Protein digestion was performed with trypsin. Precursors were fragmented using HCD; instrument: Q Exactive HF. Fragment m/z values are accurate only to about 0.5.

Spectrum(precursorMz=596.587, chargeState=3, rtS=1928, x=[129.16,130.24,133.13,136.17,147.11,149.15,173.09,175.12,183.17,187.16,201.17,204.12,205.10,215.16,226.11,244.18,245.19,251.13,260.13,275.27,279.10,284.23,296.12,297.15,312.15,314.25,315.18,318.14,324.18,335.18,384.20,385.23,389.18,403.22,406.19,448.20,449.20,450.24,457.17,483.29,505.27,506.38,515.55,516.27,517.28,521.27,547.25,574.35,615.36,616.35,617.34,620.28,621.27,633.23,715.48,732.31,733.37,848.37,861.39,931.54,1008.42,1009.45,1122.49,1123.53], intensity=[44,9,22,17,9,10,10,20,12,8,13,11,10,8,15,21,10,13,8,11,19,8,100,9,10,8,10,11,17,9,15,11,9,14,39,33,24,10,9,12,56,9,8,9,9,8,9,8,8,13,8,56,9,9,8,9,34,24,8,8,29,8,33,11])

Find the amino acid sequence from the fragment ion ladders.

From precursor m/z 596.587 and charge 3+, the neutral mass comes to 1786.739 Da.

y series, read from the C-terminus, beginning at water plus a proton (19.018):
y1 175.12: +156.10 = R
y2 335.18: +160.06 = C(+57.02)
y3 406.19: +71.01 = A
y4 505.27: +99.08 = V
y5 620.28: +115.01 = D
y6 733.37: +113.09 = L/I
y7 848.37: +115.00 = D
y8 1008.42: +160.05 = C(+57.02)
y9 1122.49: +114.07 = N
Delta (MH+ - last y): 665.26 = a gap that this step does not resolve

Together the steps give [gap 665.26]NC[Carbamidomethyl]DLDVAC[Carbamidomethyl]R, with each open stretch written as its mass. I and L are not distinguished.

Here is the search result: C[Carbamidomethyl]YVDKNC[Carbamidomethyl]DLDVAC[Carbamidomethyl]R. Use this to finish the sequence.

- C[Carbamidomethyl]YVDK: calculated 665.284, observed 665.26
Total: 1786.744 Da calculated, 1786.739 Da from the precursor.

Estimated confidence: firm, 99%
Peak assignments:
133.13  a(1)
136.17  immonium Y
175.12  y(1)
296.12  a(2)
318.14  y(2)-NH3
324.18  b(2)
335.18  y(2)
389.18  y(3)-NH3
406.19  y(3)
505.27  y(4)
506.38  y(4) 13C
620.28  y(5)
621.27  y(5) 13C
633.23  b(10)-H2O++
733.37  y(6)
848.37  y(7)
1008.42  y(8)
1009.45  y(8) 13C
1122.49  y(9)
1123.53  y(9) 13C